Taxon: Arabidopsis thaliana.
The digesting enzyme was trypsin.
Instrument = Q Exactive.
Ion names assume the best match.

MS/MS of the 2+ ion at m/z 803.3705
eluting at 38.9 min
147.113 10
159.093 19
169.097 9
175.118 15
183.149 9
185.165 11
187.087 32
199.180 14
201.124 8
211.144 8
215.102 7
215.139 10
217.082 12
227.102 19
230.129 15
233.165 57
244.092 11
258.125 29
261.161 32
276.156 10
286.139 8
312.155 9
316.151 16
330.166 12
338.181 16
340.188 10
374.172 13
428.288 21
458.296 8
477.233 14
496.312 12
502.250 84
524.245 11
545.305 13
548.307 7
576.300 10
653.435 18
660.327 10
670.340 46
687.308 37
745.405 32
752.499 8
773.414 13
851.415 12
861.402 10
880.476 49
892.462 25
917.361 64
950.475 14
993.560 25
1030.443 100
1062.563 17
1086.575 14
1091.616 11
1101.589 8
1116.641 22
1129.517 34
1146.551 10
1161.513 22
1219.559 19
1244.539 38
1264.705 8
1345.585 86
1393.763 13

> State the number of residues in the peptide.
Length: 13 residues.

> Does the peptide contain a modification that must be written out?
None.

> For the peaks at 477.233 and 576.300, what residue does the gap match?
The gap is 99.067, which matches valine (V), residue mass 99.068.

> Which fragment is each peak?
y1 = 175.118 | y2 = 338.181 | y4 = 524.245 | y5 = 687.308 | y7 = 917.361 | y8 = 1030.443 | y9 = 1129.517 | y10 = 1244.539 | y11 = 1345.585 | b2 = 261.161 | b4 = 477.233 | b5 = 576.300 | a2 = 233.165 | a5 = 548.307 | internal LTD-18 = 312.155 | internal TDV = 316.151 | internal LTD = 330.166

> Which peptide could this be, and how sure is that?
#1 FLTDVIDDYGEYR: highly likely, 90%

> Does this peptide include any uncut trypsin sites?
Zero.

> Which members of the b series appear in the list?
b2, b4 and b5.

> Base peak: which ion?
m/z 1030.443 is y8: the last 8 residues (IDDYGEYR), charge 1+.